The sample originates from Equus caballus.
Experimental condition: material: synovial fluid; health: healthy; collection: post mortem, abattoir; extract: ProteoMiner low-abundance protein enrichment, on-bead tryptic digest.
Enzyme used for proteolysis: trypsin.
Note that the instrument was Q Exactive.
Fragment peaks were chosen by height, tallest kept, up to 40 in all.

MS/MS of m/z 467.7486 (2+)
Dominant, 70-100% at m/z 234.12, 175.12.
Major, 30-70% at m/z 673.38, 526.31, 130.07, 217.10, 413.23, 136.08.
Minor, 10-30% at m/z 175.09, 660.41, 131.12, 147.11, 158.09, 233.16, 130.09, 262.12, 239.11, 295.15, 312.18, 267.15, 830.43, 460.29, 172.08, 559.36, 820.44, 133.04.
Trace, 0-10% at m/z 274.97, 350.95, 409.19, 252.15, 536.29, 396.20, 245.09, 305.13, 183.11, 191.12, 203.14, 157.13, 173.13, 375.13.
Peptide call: NFFLTHR, probability 0.99
Mods: none
Formula: C44H63N13O10
Monoisotopic mass: 933.4821 Da
Precursor error: +0.6 ppm
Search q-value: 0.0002
Protein match: Calpain-2 catalytic subunit (CAPN2, F6PGW8)
Neutral mass: 933.483 Da
Peak assignments: y1-NH3 158.09 | y1 175.12 | a2 234.12 | int TH 239.11 | b2-NH3 245.09 | b2 262.12 | y2-NH3 295.15 | y2 312.18 | y3-NH3 396.20 | b3 409.19 | y3 413.23 | y4 526.31 | y5 673.38 | y6 820.44